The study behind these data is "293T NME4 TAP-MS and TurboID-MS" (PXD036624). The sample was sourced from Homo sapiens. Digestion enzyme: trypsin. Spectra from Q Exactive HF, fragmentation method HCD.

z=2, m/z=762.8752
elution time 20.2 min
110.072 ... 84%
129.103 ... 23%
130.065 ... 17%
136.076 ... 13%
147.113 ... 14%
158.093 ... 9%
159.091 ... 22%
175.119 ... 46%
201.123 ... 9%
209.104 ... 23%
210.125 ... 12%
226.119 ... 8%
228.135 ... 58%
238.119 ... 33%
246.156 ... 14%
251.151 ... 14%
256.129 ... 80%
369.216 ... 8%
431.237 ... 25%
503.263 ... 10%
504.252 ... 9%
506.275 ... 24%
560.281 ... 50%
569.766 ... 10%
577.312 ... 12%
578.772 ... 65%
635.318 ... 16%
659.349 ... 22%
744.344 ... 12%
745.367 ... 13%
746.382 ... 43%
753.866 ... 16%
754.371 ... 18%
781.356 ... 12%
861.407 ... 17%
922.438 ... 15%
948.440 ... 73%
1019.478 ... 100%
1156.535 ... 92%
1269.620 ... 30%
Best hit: [Acetyl]-NVIHASDSVEGAQR - 0.80; alternatively other - 0.20
Ions assigned: 110.072 is imm(H), 158.093 is y1-NH3, 175.119 is y1, 209.104 is int. HA, 228.135 is a2, 238.119 is b2-H2O, 251.151 is int. IH, 256.129 is b2, 369.216 is b3, 431.237 is y4, 506.275 is b4, 560.281 is y5, 569.766 is y11-H2O++, 577.312 is b5, 578.772 is y11++, 635.318 is y12++, 659.349 is y6, 746.382 is y7, 753.866 is p-H2O++, 754.371 is p-H2O++ iso1, 861.407 is y8, 948.440 is y9, 1019.478 is y10, 1156.535 is y11, 1269.620 is y12